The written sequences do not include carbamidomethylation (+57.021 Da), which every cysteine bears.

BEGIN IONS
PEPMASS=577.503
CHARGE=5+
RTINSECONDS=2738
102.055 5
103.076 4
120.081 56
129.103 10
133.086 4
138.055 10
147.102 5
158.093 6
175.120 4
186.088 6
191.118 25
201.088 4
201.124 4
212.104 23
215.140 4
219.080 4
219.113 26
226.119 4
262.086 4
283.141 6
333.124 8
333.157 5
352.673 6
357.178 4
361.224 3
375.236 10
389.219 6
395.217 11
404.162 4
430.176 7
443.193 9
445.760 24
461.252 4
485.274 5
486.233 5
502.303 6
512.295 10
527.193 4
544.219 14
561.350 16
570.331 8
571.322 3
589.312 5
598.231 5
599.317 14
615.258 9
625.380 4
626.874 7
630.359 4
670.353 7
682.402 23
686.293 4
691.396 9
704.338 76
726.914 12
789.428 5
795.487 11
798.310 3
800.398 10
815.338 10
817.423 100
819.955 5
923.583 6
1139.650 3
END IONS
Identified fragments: y1 (175.120), y3 (375.236), y4 (512.295), y5 (625.380), y6 (682.402), y7 (795.487), y8 (923.583), y10 (1139.650), y10²⁺ (570.331), y11²⁺ (626.874), y12²⁺ (691.396), y13²⁺ (726.914), b2 (219.113), b3 (333.157), b4 (461.252), b5 (589.312), b6 (704.338), b6²⁺ (352.673), b7 (817.423), y1-NH3 (158.093), b7-NH3 (800.398), a2 (191.118), a7 (789.428), internal-AN (186.088), internal-AE (201.088), internal-SL (201.124), internal-PN (212.104), internal-IT (215.140), internal-AM[Oxidation] (219.080), internal-M[Oxidation]N (262.086), internal-PNA (283.141), internal-NAM[Oxidation] (333.124), internal-QDL (357.178), internal-AM[Oxidation]NA (404.162), internal-PNAM[Oxidation] (430.176), internal-KQDL (485.274), internal-NKQD (486.233), internal-PNAM[Oxidation]N (544.219), internal-PNAM[Oxidation]NA (615.258), Imm-E (102.055), Imm-F (120.081)
First choice: FANKQDLPNAM[Oxidation]NAAEITDKLGLHSLR, probability 0.99
Modifications: oxidation on M11
Share of listed intensity explained: 76%
Backbone bonds with an ion: 17 of 25
Order taken from the database: F1-A2, P8-A13, T17-D18, S24-L25

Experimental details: In terms of species, the sample is from Homo sapiens. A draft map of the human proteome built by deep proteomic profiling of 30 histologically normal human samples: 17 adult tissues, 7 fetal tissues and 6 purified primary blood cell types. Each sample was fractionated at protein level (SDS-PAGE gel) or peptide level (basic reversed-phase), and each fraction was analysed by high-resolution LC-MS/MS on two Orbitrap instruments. Experimental condition: clinical group: histologically normal; time: adult; material: B cells; extract: basic reversed-phase peptide fractionation; method: basic reversed-phase fractionation, LTQ Orbitrap Velos; fraction: 07. Peptide fragmentation: HCD.